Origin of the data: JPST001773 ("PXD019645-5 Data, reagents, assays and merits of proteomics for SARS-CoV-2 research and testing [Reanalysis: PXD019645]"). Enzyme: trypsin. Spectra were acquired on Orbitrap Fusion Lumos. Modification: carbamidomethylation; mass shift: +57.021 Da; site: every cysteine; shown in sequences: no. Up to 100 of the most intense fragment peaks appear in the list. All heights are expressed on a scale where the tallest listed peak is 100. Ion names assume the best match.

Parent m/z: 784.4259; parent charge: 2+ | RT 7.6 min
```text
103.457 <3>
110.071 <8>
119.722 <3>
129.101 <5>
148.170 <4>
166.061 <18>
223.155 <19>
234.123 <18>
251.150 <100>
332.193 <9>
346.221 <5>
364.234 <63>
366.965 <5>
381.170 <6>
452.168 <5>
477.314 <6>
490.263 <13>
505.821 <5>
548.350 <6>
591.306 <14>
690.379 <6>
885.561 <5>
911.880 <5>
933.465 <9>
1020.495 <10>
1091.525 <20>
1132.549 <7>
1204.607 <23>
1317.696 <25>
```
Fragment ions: 332.193 (y3), 490.263 (y5), 591.306 (y6), 690.379 (y7), 933.465 (y10), 1020.495 (y11), 1091.525 (y12), 1204.607 (y13), 1317.696 (y14), 251.150 (b2), 364.234 (b3), 477.314 (b4), 548.350 (b5), 129.101 (y1-H2O), 346.221 (b3-H2O), 223.155 (a2), 110.071 (immonium H)
First choice: LHILASGADVTSANAK (0.99)
Molecular formula: C67H114N20O23; Monoisotopic mass: 1566.8366 Da; Intensity explained: 80%; Bonds covered: 9 of 15; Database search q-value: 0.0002; Order not fixed by the main ion series: L1-H2, G7-D9, S12-A13, N14-K16